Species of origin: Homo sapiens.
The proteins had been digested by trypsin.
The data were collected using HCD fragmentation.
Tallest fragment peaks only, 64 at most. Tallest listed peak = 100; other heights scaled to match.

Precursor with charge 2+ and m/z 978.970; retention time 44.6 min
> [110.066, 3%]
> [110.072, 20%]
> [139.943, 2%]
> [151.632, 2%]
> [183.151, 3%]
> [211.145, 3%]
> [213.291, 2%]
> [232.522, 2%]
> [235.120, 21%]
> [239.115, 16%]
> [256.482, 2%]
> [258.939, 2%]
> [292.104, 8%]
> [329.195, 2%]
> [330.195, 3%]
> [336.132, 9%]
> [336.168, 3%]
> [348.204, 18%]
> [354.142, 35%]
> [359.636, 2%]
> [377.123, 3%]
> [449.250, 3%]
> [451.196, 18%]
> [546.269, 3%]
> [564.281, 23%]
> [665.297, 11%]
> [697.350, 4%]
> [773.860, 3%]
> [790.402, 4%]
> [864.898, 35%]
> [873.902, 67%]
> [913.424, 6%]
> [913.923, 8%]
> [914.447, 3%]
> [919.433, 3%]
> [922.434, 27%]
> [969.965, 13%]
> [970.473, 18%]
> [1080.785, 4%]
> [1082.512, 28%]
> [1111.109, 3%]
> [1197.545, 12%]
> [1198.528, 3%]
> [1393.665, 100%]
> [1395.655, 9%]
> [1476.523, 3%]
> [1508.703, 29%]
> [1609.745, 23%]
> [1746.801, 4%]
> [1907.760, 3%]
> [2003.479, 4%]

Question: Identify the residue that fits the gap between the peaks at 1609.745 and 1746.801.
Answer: The interval measures 137.056 and matches histidine (H), residue mass 137.059.

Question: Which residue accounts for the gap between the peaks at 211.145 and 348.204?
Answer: Observed difference: 137.059. Matching residue: histidine (H). Residue mass: 137.059.

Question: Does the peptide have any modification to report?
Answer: Nope.

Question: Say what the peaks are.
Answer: 329.195 y3 | 790.402 y6 | 919.433 y7 | 1082.512 y8 | 1197.545 y9 | 1393.665 y11 | 1508.703 y12 | 1609.745 y13 | 1746.801 y14 | 873.902 y14++ | 922.434 y15++ | 211.145 b2 | 348.204 b3 | 449.250 b4 | 564.281 b5 | 864.898 y14-H2O++ | 913.424 y15-H2O++ | 913.923 y15-NH3++ | 330.195 b3-H2O | 546.269 b5-H2O | 183.151 a2 | 969.965 precursor-H2O++ | 970.473 precursor-NH3++ | 235.120 int. PH | 239.115 int. HT | 336.132 int. HTD-H2O | 336.168 int. PHT | 354.142 int. HTD | 451.196 int. PHTD | 110.072 imm. H

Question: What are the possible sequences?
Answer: IPHTDPVDYEFQWGPR - secure